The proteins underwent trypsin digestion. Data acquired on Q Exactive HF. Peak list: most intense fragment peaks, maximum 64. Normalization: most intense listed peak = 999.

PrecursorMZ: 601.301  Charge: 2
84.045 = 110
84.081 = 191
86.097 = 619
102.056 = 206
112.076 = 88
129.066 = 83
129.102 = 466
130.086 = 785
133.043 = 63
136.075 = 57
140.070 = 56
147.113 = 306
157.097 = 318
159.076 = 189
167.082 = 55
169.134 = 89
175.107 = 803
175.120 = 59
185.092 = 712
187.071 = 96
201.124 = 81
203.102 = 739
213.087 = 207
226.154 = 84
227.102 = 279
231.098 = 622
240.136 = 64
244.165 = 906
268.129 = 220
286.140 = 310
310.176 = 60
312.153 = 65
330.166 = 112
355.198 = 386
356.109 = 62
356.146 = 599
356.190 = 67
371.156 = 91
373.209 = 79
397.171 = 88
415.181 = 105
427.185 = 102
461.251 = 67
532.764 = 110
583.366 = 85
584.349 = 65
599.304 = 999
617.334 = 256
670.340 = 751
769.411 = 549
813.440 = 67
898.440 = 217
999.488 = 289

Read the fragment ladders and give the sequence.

The precursor ion at m/z 601.301 carries charge 2+, so its neutral mass is 1200.587 Da.

y series, C-terminal end first, starting from the mass of water plus a proton (19.018):
y1 147.113: +128.095 = K
y2 244.165: +97.052 = P
y3 373.209: +129.044 = E
y5 599.304: +226.095 = tentatively E + P, order unknown
y6 670.340: +71.036 = A
y7 769.411: +99.071 = V
y8 898.440: +129.029 = E
y9 999.488: +101.048 = T
From the last y ion up to MH+: 202.11 = possibly T + T

That gives <gap 202.11>TEVA<gap 226.095>EPK; these steps do not settle the rest.

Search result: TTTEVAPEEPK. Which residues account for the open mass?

TT weighs 202.095, for the gap of 202.11.
PE weighs 226.095, for the gap of 226.095.
Peptide mass: 1200.587 Da (calculated).

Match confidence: very high, 99%
Fragment annotation:
imm E-H2O 84.045
imm K-NH3 84.081
imm E 102.056
y1-H2O 129.102
y1-NH3 130.086
y1 147.113
a2 175.107
b2-H2O 185.092
b2 203.102
int TE-H2O 213.087
y2-H2O 226.154
int PE 227.102
int TE 231.098
y2 244.165
b3-H2O 286.140
int TEV-H2O 312.153
int TEV 330.166
y3-H2O 355.198
int PEE 356.146
y3 373.209
b4-H2O 415.181
int APEE 427.185
y5 599.304
y6 670.340
y7 769.411
y8 898.440
y9 999.488